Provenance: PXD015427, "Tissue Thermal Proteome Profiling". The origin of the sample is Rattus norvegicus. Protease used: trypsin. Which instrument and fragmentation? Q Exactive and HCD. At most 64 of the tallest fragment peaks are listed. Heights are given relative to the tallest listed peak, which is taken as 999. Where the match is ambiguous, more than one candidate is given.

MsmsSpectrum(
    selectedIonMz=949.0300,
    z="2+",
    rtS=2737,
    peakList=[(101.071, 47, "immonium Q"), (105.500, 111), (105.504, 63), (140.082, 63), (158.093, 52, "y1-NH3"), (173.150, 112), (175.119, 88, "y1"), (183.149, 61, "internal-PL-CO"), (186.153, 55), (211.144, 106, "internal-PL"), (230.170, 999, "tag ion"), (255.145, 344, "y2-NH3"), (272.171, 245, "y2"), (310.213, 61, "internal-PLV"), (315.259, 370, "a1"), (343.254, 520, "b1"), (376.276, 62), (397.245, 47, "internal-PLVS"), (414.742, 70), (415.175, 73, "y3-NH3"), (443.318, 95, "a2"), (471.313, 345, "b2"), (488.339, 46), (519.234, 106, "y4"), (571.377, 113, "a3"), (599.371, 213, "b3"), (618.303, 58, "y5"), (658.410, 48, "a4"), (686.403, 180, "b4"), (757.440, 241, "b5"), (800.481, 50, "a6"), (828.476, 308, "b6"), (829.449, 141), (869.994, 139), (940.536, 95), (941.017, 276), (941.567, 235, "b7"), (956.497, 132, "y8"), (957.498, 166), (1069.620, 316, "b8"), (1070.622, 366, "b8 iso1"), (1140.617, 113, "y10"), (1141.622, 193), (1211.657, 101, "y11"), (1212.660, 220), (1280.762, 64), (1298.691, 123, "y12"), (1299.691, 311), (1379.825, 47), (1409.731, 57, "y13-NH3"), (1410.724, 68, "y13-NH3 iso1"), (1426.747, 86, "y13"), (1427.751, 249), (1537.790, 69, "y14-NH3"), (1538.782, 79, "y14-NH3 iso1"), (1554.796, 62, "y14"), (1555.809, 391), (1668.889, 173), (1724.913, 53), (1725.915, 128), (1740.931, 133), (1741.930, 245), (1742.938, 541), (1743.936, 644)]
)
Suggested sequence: [TMT6plex]-LQQSAAIQPLVSC[Carbamidomethyl]PR 99%
Modifications: a TMT 6/10/11-plex tag on the N-terminus and carbamidomethylation on C13 | Precursor mass error: +0.0 ppm | Intensity explained: 58% | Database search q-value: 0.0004 | Measured neutral mass: 1896.045 Da | Residues the ladder does not order: P9-L10, S12-C13